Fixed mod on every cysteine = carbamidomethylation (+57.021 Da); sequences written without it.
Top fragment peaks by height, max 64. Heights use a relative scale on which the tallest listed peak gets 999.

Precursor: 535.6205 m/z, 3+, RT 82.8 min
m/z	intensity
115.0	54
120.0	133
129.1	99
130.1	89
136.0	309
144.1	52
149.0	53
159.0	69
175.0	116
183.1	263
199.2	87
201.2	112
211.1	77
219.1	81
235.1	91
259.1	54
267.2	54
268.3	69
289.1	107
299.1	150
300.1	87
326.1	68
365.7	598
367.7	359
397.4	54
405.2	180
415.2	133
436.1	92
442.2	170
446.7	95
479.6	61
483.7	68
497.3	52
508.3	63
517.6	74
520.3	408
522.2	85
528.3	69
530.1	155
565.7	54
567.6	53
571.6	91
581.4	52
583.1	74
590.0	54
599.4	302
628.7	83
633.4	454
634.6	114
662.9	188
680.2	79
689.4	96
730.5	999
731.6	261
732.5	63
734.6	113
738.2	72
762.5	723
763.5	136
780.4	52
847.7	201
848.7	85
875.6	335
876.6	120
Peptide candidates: {"DLDRVYIPLDVMR": 0.99}
Molecular formula: C71H117N19O21S
Mass error: +0.3 ppm
Bond coverage: 7 of 12
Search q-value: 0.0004
Neutral mass: 1603.840 Da
Annotation: 136.0 [imm. Y], 175.0 [y1], 201.2 [a2], 211.1 [b2-H2O], 365.7 [y6++], 405.2 [y3], 520.3 [y4], 530.1 [p-H2O+++], 581.4 [b5-H2O], 599.4 [b5], 633.4 [y5], 634.6 [y5 M+1], 730.5 [y6], 731.6 [y6 M+1], 762.5 [b6], 763.5 [b6 M+1], 875.6 [b7], 876.6 [b7 M+1]

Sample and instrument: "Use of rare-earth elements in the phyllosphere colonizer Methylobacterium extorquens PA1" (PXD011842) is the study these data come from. The sample derives from Methylorubrum extorquens PA1. Recorded for this sample: strain: PA1; material: bacterial cells. Proteins were digested with trypsin. Precursors were fragmented using HCD; instrument: Orbitrap Fusion. Expect fragment mass errors of up to 0.5 m/z.